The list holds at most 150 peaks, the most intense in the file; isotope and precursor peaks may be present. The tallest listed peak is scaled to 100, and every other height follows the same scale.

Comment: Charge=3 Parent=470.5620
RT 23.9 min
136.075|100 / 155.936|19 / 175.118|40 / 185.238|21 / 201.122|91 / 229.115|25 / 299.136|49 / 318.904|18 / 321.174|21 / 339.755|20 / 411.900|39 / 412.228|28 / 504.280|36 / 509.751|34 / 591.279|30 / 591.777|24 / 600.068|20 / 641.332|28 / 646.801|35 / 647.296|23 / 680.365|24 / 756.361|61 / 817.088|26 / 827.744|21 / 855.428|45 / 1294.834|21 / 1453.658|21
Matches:
* VEYYVDHTIDR: confident, 99%
Modifications: none
Elemental formula: C63H92N16O21
Calculated mass: 1408.6623 Da
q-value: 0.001
Observed mass: 1408.664 Da
Marked peaks:
m/z 136.075: imm Y
m/z 201.122: a2
m/z 756.361: y6
m/z 855.428: y7
m/z 175.118: y1
m/z 504.280: y4
m/z 646.801: y10-H2O++
m/z 509.751: y8++
m/z 591.279: y9++
m/z 641.332: y5
m/z 229.115: b2
m/z 591.777: y9++ iso1
m/z 321.174: y5++

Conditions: The protein sample was treated with trypsin for digestion. The instrument in this experiment was Orbitrap Exploris 480; ions were fragmented by HCD.